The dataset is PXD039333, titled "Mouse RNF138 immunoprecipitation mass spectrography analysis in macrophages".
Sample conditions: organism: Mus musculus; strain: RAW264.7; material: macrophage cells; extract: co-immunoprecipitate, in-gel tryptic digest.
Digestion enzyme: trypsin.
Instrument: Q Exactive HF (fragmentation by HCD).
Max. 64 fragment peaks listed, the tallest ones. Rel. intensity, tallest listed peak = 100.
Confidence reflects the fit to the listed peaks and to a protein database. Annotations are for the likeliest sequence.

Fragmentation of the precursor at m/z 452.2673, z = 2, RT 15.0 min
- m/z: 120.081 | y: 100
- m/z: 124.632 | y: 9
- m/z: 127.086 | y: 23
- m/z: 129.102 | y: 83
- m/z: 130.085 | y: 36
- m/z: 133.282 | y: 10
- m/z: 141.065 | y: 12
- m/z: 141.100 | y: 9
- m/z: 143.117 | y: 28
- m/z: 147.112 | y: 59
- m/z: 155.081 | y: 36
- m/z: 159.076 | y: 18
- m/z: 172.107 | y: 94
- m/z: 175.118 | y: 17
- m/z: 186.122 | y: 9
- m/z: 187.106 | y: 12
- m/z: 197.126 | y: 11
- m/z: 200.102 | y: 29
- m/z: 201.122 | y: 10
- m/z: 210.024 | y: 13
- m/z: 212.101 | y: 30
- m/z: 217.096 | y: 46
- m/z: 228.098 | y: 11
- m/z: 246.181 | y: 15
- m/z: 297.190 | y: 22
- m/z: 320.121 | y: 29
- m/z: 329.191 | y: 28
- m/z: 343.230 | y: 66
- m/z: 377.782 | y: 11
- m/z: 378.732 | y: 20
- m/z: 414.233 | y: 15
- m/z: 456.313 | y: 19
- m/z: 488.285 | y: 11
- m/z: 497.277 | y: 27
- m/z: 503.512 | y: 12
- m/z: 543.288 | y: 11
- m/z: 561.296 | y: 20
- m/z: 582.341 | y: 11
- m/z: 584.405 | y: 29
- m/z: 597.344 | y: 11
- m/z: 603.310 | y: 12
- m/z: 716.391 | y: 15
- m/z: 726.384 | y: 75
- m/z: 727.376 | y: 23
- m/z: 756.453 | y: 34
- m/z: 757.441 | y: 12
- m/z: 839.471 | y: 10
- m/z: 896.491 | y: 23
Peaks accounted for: y1 147.112; y2 246.181; y3 343.230; y4 456.313; y5 584.405; y6 756.453; y6^2+ 378.732; b2 320.121; b4 561.296; y1-H2O 129.102; y1-NH3 130.085; b4-H2O 543.288; D[Carbamidomethyl]KL internal 414.233; imm(F) 120.081
Suggested sequence: FD[Carbamidomethyl]KLPVK, fairly confident
Calculated monoisotopic mass: 902.5226 Da; Precursor error: -2.8 ppm; Explained intensity: 42%; Residues whose order the peaks leave open: none